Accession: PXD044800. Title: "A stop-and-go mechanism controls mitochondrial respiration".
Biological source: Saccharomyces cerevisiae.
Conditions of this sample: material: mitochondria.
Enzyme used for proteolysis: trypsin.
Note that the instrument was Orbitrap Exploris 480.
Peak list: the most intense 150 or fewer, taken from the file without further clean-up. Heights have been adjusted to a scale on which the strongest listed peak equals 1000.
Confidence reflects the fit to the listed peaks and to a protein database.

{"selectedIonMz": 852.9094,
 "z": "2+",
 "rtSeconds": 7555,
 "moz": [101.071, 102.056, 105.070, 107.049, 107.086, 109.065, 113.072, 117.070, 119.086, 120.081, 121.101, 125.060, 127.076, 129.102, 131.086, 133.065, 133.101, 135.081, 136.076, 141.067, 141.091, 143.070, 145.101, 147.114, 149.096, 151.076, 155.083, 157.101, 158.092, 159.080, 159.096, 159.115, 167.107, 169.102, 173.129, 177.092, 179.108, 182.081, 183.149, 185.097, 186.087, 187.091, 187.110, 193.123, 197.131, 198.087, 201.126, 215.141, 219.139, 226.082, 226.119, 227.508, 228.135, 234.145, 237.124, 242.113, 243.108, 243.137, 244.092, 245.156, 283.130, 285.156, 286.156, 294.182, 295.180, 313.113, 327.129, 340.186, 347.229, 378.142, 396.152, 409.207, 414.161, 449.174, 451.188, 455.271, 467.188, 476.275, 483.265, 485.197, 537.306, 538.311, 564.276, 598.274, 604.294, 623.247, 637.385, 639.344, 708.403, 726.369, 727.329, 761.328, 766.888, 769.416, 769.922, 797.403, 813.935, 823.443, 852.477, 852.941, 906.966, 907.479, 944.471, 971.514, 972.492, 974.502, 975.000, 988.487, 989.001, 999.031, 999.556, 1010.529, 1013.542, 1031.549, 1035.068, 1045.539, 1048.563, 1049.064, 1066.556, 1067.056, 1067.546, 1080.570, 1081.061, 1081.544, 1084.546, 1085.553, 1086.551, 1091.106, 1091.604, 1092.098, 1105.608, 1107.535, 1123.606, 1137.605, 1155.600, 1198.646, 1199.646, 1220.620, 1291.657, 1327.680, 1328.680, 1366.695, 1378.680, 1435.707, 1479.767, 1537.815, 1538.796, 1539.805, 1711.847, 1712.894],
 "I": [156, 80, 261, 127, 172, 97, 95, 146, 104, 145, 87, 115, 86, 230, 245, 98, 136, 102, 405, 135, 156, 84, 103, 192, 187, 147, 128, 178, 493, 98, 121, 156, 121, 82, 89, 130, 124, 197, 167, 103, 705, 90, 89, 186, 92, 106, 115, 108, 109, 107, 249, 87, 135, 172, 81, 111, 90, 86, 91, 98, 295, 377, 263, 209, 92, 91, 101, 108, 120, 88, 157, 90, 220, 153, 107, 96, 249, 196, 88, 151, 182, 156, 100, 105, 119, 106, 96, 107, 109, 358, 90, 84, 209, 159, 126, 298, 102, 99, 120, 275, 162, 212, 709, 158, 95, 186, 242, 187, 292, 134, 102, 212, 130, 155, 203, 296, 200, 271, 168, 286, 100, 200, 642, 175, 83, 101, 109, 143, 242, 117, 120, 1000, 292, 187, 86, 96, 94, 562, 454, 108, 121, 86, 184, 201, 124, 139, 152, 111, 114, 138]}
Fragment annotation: 102.056 immonium E, 120.081 immonium F, 129.102 y1-H2O, 136.076 immonium Y, 147.114 y1, 234.145 y2, 242.113 a3, 327.129 b4, 347.229 y3, 396.152 b5-H2O, 414.161 b5, 467.188 b6-H2O, 476.275 y4, 485.197 b6, 598.274 b7, 639.344 y5, 726.369 y6, 766.888 y14^2, 797.403 y7, 944.471 y8, 1107.535 y9, 1220.620 y10, 1291.657 y11, 1378.680 y12, 1435.707 y13
Candidate: DGPGSALYFASYEISK - 99%
Calculated monoisotopic mass: 1703.8043 Da
Precursor error: -0.0 ppm
Explained intensity: 26%
Bonds covered: 14 of 15
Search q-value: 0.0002
Source protein: Mitochondrial carnitine carrier (CRC1, Q12289)
Residues: 204-219
Neutral mass: 1703.804 Da
Order taken from the database: D1-G2